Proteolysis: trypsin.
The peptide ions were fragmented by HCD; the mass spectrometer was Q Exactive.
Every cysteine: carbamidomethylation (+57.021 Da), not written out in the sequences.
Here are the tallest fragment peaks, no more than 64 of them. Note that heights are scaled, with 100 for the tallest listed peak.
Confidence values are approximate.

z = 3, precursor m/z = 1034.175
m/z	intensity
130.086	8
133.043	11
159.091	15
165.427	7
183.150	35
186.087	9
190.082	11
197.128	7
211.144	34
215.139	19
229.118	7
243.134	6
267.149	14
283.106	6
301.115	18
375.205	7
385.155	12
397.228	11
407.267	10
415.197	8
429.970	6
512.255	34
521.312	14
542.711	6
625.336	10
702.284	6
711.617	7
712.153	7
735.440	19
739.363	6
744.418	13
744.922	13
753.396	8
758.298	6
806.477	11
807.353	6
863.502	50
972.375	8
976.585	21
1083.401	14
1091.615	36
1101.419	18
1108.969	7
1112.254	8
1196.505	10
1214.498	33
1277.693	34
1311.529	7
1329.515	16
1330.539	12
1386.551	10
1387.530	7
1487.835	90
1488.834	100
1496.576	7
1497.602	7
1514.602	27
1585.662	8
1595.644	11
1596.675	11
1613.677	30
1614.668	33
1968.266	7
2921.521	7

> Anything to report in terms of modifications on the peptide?
Yes, as follows: deamidation on N11.

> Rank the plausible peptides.
ELCSACHNELN(+0.98)GQVPLWDLGATLNFLK (firm)

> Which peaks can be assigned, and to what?
407.267 [y3], 521.312 [y4], 735.440 [y6], 806.477 [y7], 863.502 [y8], 976.585 [y9], 1091.615 [y10], 1277.693 [y11], 1487.835 [y13], 744.418 [y13^2+], 243.134 [b2], 972.375 [b8], 1101.419 [b9], 1214.498 [b10], 1329.515 [b11], 1386.551 [b12], 1514.602 [b13], 1613.677 [b14], 807.353 [b14^2+], 130.086 [y1-17], 385.155 [b3-18], 1083.401 [b9-18], 1196.505 [b10-18], 1311.529 [b11-18], 1496.576 [b13-18], 1595.644 [b14-18], 215.139 [a2], 183.150 [int. PL-28], 186.087 [int. GQ], 197.128 [int. VP], 211.144 [int. PL], 229.118 [int. LN(+0.98)], 301.115 [int. N(+0.98)GQ], 375.205 [int. LNF], 397.228 [int. PLW], 415.197 [int. LWD], 512.255 [int. PLWD], 625.336 [int. PLWDL], 133.043 [Imm-C(cam)], 159.091 [Imm-W], 744.922 [y13^2+ iso1], 1488.834 [y13 iso1], 1614.668 [b14 iso1]

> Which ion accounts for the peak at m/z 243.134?
For m/z 243.134, the assignment is b2: the first 2 residues (EL), charge 1+.